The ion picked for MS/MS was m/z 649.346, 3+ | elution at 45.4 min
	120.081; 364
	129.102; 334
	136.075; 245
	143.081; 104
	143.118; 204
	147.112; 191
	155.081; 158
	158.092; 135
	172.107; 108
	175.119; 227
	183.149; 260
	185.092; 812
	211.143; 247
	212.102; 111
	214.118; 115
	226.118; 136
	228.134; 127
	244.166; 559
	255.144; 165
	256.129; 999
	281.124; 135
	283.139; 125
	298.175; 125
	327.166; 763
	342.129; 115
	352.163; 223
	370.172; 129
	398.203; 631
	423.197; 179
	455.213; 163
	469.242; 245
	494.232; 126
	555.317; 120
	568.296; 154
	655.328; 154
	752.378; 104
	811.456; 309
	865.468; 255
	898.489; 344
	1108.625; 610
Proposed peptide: [Acetyl]-AAAAAASGPGAPLSPDELLPK (very strong)
Mods: acetylation on the N-terminus
Intensity explained: 73%
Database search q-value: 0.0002
Protein: Mitochondrial import receptor subunit TOM22 homolog (TOMM22, A0A3Q2LEX1)
Location: 2-22
Measured neutral mass: 1945.016 Da
Order taken from the database: A1-A2, S7-A11, P12-L13, P15-L19
Matched peaks: b3 at 256.129; b2 at 185.092; b4 at 327.166; b5 at 398.203; y10 at 1108.625; y2 at 244.166; y8 at 898.489; y1-H2O at 129.102; y7 at 811.456; int(PL-CO) at 183.149; int(PL) at 211.143; b6 at 469.242; y1 at 147.112; int(PDEL) at 455.213; int(GP) at 155.081; int(PDELL) at 568.296; int(PGA) at 226.118; a3 at 228.134; int(PLS) at 298.175; int(GPGA) at 283.139; int(AAA) at 214.118; int(PDE) at 342.129; int(GPG) at 212.102; int(AA) at 143.081

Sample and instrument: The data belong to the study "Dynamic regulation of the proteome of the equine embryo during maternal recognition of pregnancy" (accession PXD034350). In terms of species, the sample is from Equus caballus. Conditions of this sample: material: embryo (conceptus). Digestion was done with trypsin. MS/MS on Q Exactive HF, fragmentation by HCD.